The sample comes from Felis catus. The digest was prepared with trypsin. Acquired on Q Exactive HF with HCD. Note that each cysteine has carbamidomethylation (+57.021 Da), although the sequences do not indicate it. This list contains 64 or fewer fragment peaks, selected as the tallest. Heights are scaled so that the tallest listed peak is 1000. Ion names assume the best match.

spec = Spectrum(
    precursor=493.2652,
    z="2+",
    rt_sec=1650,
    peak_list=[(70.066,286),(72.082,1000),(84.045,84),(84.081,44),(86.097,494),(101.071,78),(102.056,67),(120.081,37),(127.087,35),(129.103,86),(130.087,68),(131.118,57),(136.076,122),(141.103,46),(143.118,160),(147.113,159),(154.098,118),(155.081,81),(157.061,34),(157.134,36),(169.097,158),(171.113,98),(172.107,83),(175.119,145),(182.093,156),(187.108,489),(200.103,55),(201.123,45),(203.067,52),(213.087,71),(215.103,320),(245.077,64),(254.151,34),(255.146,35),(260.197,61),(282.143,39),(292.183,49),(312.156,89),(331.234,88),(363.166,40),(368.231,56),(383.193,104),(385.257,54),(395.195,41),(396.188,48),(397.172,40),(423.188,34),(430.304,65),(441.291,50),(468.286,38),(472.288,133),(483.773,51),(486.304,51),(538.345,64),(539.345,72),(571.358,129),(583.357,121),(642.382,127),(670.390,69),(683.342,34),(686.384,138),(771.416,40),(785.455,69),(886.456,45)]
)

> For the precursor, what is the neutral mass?
984.516 Da, the result of (m/z minus 1.00728) times 2.

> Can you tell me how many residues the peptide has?
9 amino acid residues.

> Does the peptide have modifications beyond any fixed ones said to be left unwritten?
No modifications to list.

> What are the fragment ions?
70.066 P immonium | 72.082 V immonium | 84.045 E-H2O immonium | 84.081 K-NH3 immonium | 86.097 L/I immonium | 102.056 E immonium | 129.103 y1-H2O | 130.087 y1-NH3 | 143.118 internal VA-CO | 147.113 y1 | 171.113 internal VA | 187.108 a2 | 213.087 internal PD | 215.103 b2 | 245.077 internal DE | 260.197 y2 | 312.156 internal PDV | 331.234 y3 | 383.193 internal PDVA | 423.188 b4-H2O | 430.304 y4 | 642.382 y6 | 886.456 y8

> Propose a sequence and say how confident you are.
VDEPDVALK, probability 99%

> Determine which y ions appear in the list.
y1, y2, y3, y4, y6 and y8.

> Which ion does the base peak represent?
The signal at m/z 72.082 is annotated V immonium: the immonium ion of valine.

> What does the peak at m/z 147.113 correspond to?
Ion y1 is the peak at m/z 147.113: the last residue (K), charge 1+.

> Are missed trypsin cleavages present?
Count: 0.